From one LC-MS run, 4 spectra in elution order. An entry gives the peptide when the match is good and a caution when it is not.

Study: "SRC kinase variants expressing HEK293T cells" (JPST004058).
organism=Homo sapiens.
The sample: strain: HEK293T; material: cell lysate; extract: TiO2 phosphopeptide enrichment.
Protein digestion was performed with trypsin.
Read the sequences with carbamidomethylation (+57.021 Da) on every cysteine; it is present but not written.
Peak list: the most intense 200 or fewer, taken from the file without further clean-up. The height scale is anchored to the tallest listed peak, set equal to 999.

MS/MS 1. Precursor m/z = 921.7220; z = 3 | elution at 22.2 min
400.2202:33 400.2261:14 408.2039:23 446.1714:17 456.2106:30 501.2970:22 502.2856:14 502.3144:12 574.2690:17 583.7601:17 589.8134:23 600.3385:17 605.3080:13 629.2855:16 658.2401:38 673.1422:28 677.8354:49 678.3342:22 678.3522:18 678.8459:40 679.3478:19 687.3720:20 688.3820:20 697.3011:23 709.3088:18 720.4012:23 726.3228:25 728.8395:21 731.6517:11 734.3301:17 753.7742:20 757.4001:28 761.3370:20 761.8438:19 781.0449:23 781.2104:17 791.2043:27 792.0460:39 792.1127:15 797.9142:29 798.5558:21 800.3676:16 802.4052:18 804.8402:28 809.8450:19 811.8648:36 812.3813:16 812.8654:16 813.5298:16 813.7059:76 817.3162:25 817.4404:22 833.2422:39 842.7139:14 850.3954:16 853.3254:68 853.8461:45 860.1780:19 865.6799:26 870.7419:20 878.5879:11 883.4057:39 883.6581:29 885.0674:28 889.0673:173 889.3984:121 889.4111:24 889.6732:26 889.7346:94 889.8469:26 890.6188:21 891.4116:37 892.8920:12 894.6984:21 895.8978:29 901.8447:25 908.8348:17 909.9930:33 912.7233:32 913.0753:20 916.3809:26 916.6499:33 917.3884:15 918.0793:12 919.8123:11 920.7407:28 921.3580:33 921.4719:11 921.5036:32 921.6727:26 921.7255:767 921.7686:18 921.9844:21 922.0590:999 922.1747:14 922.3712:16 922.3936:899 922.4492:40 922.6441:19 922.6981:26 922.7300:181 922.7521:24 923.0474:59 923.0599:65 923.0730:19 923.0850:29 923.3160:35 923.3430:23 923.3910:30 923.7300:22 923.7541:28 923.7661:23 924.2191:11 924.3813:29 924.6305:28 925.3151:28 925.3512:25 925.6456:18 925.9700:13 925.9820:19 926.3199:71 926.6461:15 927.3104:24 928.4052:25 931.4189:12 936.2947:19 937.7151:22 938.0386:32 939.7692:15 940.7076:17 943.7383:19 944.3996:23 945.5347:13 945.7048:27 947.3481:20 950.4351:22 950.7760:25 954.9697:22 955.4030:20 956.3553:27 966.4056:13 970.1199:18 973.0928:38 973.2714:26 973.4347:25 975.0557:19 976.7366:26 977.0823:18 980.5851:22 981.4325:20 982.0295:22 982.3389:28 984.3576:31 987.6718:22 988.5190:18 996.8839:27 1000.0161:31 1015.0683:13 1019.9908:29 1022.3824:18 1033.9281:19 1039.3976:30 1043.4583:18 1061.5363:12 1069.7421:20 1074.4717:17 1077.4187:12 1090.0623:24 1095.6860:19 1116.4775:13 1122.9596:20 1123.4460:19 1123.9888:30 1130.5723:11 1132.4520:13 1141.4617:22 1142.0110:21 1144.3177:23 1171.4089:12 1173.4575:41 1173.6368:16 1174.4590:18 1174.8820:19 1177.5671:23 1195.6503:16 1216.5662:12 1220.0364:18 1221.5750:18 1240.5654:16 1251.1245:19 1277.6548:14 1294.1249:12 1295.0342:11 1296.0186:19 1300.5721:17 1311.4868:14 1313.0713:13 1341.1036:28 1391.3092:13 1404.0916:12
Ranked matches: no confident match

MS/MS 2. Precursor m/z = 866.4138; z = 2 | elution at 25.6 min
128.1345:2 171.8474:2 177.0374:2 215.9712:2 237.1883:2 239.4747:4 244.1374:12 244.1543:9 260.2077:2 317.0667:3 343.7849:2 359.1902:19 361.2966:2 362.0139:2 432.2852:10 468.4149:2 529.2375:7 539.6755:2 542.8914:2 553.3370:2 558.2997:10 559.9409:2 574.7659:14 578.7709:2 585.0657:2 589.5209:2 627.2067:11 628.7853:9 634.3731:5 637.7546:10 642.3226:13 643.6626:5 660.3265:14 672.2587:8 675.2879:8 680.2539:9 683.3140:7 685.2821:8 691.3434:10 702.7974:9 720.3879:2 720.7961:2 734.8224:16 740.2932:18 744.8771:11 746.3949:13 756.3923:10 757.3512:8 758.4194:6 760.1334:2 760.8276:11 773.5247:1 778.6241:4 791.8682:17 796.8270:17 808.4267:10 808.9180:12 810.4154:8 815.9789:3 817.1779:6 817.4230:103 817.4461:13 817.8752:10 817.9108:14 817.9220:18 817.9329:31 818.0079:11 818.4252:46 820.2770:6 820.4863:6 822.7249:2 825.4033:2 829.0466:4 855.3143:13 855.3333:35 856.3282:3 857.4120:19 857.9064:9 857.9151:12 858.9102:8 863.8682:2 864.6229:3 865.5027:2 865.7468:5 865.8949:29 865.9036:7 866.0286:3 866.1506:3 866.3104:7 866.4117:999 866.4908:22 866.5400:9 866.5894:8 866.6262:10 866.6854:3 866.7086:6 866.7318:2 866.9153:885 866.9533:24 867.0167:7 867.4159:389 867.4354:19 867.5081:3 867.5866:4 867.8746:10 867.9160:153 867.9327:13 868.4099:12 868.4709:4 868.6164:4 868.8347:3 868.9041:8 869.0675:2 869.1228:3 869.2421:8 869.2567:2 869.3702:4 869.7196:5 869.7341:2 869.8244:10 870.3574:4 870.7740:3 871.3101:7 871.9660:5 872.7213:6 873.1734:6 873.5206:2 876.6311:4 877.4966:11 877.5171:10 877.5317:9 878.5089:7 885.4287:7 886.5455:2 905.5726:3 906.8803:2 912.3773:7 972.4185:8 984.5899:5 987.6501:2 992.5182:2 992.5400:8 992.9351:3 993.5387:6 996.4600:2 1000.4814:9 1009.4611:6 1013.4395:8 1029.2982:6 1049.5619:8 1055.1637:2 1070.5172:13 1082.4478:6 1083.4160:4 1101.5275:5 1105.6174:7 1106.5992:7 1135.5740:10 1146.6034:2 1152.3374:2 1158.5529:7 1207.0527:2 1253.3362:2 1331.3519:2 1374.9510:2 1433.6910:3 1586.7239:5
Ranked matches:
* RSS[+79.9663]SELN[+0.9840]GVSTTSVVK | 0.50
Labelled peaks: 244.1374 = b2+ | 432.2852 = y4+ | 529.2375 = b5-H3PO4+ | 627.2067 = b5+ | 634.3731 = y6+ | 642.3226 = b6-H3PO4+ | 685.2821 = b13-H2O++ | 734.8224 = b14-H2O++ | 740.2932 = b6+ | 757.3512 = b7-H3PO4+ | 817.4230 = parent-H3PO4++ | 820.4863 = y8+ | 855.3333 = b7+ | 857.4120 = parent-H2O++ | 857.9064 = parent-H2O++ M+1 | 857.9151 = parent-H2O++ M+1 | 866.4117 = parent++ | 877.4966 = y9+ | 992.5182 = y10+ | 1000.4814 = b10-H3PO4+ | 1101.5275 = b11-H3PO4+ | 1105.6174 = y11+

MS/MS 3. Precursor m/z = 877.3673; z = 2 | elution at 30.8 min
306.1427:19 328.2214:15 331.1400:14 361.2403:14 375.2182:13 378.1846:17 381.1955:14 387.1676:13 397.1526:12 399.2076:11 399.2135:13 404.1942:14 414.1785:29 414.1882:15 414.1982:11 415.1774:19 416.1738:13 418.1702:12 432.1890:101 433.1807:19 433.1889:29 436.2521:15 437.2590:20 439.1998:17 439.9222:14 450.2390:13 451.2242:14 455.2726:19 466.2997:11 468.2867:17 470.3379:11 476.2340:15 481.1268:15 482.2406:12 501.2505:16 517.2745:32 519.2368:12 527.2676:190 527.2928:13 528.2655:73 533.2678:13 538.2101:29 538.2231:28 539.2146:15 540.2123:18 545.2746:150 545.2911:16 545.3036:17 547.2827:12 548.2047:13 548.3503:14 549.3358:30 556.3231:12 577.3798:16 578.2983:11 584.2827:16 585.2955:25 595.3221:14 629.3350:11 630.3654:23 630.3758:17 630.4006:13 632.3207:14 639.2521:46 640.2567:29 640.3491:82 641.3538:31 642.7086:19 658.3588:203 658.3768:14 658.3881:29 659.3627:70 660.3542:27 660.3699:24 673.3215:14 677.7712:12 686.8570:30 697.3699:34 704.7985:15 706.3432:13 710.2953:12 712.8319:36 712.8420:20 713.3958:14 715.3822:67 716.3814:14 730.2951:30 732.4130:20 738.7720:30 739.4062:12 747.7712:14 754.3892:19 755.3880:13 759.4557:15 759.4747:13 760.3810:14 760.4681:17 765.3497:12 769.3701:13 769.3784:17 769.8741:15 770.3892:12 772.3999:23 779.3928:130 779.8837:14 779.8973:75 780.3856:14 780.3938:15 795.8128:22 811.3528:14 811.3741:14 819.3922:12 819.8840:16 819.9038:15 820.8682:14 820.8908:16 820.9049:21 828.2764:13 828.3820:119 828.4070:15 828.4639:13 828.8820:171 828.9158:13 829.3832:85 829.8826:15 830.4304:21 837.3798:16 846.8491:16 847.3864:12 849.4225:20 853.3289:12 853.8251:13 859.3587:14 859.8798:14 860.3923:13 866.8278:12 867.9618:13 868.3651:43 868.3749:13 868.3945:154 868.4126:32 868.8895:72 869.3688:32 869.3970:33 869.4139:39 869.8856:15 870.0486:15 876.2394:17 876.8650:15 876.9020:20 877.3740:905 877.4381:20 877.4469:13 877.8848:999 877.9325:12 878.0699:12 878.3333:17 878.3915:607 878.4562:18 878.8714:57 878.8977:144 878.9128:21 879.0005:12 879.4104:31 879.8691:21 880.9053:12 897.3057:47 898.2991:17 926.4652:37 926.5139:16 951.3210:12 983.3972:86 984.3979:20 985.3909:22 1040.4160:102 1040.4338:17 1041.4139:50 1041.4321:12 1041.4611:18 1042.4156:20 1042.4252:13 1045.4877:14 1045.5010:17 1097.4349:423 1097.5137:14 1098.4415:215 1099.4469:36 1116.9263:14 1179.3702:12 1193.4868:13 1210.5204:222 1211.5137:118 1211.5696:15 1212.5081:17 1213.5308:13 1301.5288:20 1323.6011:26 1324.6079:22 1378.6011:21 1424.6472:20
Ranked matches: unassigned

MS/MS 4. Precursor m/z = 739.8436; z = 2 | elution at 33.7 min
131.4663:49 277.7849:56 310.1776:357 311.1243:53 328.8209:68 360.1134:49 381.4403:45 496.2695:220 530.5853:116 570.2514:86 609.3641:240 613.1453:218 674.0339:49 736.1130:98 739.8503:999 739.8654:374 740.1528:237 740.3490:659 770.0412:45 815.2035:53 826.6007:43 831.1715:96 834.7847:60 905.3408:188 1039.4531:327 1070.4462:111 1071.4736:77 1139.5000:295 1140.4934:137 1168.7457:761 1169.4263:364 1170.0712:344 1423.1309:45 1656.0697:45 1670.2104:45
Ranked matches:
* PLETEY[+79.9663]GLSVYK | 0.45
Labelled peaks: 310.1776 = y2+ | 496.2695 = y4+ | 570.2514 = y9++ | 609.3641 = y5+ | 1070.4462 = b9+ | 1139.5000 = y9+ | 1140.4934 = y9+ M+1